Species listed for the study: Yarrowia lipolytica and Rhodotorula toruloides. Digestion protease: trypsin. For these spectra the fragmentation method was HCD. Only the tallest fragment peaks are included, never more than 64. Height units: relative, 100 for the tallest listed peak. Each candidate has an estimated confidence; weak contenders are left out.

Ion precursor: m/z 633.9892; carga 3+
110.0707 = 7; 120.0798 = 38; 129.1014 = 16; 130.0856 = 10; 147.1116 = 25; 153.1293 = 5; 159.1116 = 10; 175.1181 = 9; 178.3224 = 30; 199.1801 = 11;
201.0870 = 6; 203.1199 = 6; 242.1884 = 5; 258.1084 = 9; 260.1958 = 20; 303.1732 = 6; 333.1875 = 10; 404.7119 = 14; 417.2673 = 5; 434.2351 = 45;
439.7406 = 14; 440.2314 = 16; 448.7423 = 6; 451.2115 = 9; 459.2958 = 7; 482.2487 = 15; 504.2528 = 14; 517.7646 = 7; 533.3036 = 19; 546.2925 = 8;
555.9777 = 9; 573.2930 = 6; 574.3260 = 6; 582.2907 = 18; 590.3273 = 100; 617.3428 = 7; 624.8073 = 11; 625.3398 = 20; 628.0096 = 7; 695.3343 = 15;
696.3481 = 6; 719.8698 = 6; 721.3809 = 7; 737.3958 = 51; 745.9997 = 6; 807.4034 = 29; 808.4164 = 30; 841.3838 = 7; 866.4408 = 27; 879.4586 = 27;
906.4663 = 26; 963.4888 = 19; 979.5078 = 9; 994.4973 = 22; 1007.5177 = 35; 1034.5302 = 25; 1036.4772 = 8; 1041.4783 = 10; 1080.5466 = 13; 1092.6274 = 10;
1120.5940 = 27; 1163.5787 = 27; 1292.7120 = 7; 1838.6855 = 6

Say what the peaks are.
175.1181: y1+
333.1875: y3+
434.2351: y4+
533.3036: y5+
590.3273: y6+
737.3958: y7+
866.4408: y8+
994.4973: y10+
807.4034: b7+
906.4663: b8+
963.4888: b9+
482.2487: b9++
1034.5302: b10+
517.7646: b10++
1163.5787: b11+
582.2907: b11++
573.2930: y6-NH3+
201.0870: int(AE)
258.1084: int(QE)
110.0707: imm(H)
120.0798: imm(F)

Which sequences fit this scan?
IGEHLQEVGAEFGVTTGR (prob. 99%)

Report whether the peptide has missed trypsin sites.
Missed sites: 0.

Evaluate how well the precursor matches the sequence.
The theoretical value, m/z 633.9902, yields a relative error of -1.5 ppm.